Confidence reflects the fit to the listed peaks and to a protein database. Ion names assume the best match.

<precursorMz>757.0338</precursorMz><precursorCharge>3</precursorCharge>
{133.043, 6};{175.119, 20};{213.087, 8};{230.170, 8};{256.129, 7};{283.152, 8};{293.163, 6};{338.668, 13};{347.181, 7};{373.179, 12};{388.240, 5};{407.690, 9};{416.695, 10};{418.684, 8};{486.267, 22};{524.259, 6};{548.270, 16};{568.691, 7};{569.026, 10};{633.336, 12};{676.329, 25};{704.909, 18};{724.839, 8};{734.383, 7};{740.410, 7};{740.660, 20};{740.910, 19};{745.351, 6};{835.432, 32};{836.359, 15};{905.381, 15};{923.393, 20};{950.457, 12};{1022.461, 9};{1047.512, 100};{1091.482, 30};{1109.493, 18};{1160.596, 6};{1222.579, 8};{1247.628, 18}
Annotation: {"y1+": 175.119, "y4+": 486.267, "y5+": 633.336, "y6+": 734.383, "y7+": 835.432, "y8+": 950.457, "y9+": 1047.512, "y9++": 524.259, "y10+": 1160.596, "y11+": 1247.628, "b2+": 388.240, "b3+": 548.270, "b4+": 676.329, "b5+": 836.359, "b6+": 923.393, "b7+": 1022.461, "b8+": 1109.493, "b9+": 1222.579, "b6-H2O+": 905.381, "b8-H2O+": 1091.482, "internal-PD": 213.087, "imm(C(cam))": 133.043, "cleaved tag": 230.170}
Ranking:
1. [+229.1629]-GTC[+57.0215]QC[+57.0215]SVSLPDTTFPVDR: high, 99%
Backbone bonds with an ion: 14 of 17 | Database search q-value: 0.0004 | Source protein: Olfactomedin-4 (OLFM4, Q6UX06) | Residues: 81-98 | Measured neutral mass: 2268.080 Da

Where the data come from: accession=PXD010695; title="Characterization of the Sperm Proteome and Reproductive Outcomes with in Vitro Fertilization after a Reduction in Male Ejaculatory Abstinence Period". The specimen is from Homo sapiens. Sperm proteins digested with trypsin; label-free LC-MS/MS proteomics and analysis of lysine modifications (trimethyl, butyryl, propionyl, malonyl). Sample details: material: sperm from semen; clinical group: normal. Digestion protease: trypsin. These are HCD spectra acquired on Orbitrap Fusion.